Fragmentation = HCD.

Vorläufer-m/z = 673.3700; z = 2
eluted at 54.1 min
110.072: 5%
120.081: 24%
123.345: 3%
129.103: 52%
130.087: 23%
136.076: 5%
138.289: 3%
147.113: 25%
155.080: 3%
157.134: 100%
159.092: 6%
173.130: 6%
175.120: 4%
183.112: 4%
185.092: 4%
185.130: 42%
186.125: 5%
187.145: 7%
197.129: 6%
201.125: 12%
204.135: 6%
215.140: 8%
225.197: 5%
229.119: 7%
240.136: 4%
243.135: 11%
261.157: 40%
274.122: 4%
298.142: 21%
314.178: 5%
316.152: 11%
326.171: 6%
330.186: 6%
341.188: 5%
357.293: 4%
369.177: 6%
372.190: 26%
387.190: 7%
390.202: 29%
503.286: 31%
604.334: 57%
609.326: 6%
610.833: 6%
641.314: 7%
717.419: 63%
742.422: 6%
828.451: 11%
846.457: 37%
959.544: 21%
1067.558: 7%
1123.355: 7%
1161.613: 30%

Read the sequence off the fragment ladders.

Precursor record: m/z 673.3700 | charge 2+ | neutral mass 1344.725 Da.

y series, C-terminal residue first, counted from water plus a proton (19.018):
y1 147.113: +128.095 = K
y2 204.135: +57.022 = G
y3 261.157: +57.022 = G
y4 390.202: +129.045 = E
y5 503.286: +113.084 = L/I
y6 604.334: +101.048 = T
y7 717.419: +113.085 = L/I
y8 846.457: +129.038 = E
y9 959.544: +113.087 = L/I
y11 1161.613: +202.069 = a mass that would fit A + M, or D + S
From the final y ion to the whole peptide (MH+): 184.12 = a mass that would fit A + L/I

b ladder as read from the N-terminus, with a proton (1.007) as the base:
b2 185.130: +184.123 = a mass that would fit A + L/I
b4 387.190: +202.060 = a mass that would fit A + M, or D + S

Putting the steps together: <184.123><202.060>LELTLEGGK. This is not a full sequence. Each L may be isoleucine.

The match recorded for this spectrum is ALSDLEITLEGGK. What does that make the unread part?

- AL: calculated 184.121, observed 184.123
- SD: calculated 202.059, observed 202.060
The peptide's calculated mass is 1344.714 Da.

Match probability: 0.99
Fragment ions: y(1)-18 (129.103) | y(1)-17 (130.087) | y(1) (147.113) | a(2) (157.134) | internal LS-28 (173.130) | internal LS-18 (183.112) | b(2) (185.130) | y(2)-18 (186.125) | internal IT-28 (187.145) | internal IT-18 (197.129) | internal LS (201.125) | y(2) (204.135) | internal IT (215.140) | internal DL (229.119) | internal LE (243.135) | y(3) (261.157) | internal LSD-18 (298.142) | internal LSD (316.152) | b(4)-18 (369.177) | y(4)-18 (372.190) | b(4) (387.190) | y(4) (390.202) | y(5) (503.286) | y(6) (604.334) | y(7) (717.419) | y(8)-18 (828.451) | y(8) (846.457) | y(9) (959.544) | b(10)-18 (1067.558) | y(11) (1161.613)